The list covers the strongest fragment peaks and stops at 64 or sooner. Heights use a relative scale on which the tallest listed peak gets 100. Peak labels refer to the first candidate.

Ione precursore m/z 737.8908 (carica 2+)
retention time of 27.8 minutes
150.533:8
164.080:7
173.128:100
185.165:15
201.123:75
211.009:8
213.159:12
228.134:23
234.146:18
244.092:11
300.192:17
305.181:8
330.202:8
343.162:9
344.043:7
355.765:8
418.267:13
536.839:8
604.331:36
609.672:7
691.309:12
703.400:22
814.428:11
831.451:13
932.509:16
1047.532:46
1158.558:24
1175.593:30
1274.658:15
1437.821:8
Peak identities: y2 234.146, y3 305.181, y4 418.267, y6 604.331, y7 703.400, y8 831.451, y9 932.509, y10 1047.532, y11 1175.593, y12 1274.658, b2 201.123, b3 300.192, y8-NH3 814.428, y11-NH3 1158.558, a2 173.128, internal IV-CO 185.165, internal IV 213.159, internal VQ 228.134, internal QD 244.092, internal VQD 343.162
Matches:
  SIVQDTQVGELASK (prob. 0.99)
Chemical formula: C62H107N17O24 | Calculated mass: 1473.7675 Da | Bond coverage: 10 of 13 | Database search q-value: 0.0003 | Measured neutral mass: 1473.767 Da

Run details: The sample: organism: Plasmodium falciparum. For digestion, trypsin was used. Acquired with HCD fragmentation.